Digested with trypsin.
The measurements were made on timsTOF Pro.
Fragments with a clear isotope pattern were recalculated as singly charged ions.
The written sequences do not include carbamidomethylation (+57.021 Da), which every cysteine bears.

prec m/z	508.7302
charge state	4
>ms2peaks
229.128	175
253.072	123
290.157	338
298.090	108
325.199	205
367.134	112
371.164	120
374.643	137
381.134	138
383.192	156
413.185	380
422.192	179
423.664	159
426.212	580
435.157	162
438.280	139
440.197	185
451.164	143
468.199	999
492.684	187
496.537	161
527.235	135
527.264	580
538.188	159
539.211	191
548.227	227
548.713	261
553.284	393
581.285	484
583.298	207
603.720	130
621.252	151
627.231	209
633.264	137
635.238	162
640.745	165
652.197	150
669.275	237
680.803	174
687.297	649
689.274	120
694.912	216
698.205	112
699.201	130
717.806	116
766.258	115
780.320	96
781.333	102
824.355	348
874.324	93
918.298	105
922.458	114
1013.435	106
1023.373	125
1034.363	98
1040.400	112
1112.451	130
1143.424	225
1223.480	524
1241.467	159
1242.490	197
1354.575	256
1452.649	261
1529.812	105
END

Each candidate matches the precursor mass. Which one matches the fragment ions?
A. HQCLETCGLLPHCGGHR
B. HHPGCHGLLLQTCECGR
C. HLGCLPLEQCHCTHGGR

C

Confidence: 99%
Fragment assignments: 290.157 [b3-H2O]; 468.199 [b4]; 527.264 [y5]; 581.285 [b5]; 621.252 [y10(2+)]; 669.275 [y11-NH3(2+)]; 687.297 [y6]; 717.806 [y12-NH3(2+)]; 824.355 [y7]; 1112.451 [y9]; 1223.480 [y10-H2O]; 1241.467 [y10]; 1354.575 [y11]